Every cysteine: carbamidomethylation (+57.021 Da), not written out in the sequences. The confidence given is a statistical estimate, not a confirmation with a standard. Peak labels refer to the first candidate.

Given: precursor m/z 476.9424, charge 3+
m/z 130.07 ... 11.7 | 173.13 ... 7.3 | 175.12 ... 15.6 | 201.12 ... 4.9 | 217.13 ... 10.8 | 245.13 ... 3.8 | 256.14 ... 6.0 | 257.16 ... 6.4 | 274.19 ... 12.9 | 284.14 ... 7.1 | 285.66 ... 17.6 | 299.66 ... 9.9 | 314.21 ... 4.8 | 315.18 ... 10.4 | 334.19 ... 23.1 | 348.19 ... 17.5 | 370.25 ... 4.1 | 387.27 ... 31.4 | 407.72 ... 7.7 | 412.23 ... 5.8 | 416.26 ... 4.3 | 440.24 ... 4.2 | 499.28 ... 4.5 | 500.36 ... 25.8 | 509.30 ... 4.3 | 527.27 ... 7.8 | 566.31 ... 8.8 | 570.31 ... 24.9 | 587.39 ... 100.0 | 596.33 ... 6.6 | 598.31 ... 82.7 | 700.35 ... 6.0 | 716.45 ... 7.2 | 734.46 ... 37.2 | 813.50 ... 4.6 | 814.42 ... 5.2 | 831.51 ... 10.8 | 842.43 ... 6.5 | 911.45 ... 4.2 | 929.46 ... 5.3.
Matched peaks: y1 +R = 175.12, y2 +V = 274.19, y3 +L = 387.27, y4 +L = 500.36, y5 +S = 587.39, y6 +F = 734.46, y7 +P = 831.51, y7^2 = 416.26, y8^2 +W = 509.30, b3 +ASR = 315.18, b4 +P = 412.23, b5 +W = 598.31, b5^2 = 299.66, b6^2 +P = 348.19, b7 +F = 842.43, b8 +S = 929.46, y2-NH3 = 257.16, y3-NH3 = 370.25, y6-H2O = 716.45, y7-H2O = 813.50, b8-H2O = 911.45, a5 = 570.31, internal SL-CO = 173.13, internal SL = 201.12, internal PF-CO = 217.13, internal PF = 245.13, internal PW-CO = 256.14, internal PW = 284.14, internal SLL = 314.21, internal RPW = 440.24, internal SRPW = 527.27
Leading candidate: ASRPWPFSLLVR, confident
Elemental formula: C68H105N19O15
Precursor mass error: +1.1 ppm
Share of listed intensity explained: 84%
Backbone bonds with an ion: 9 of 11
Source protein: Leucine-rich repeat-containing protein 56 (LRRC56, Q8IYG6)
Location: 289-300
Precursor neutral mass: 1427.805 Da
Order taken from the database: A1-R3

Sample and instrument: Sample origin: Homo sapiens. Enzyme used for proteolysis: trypsin. Frag. method: HCD.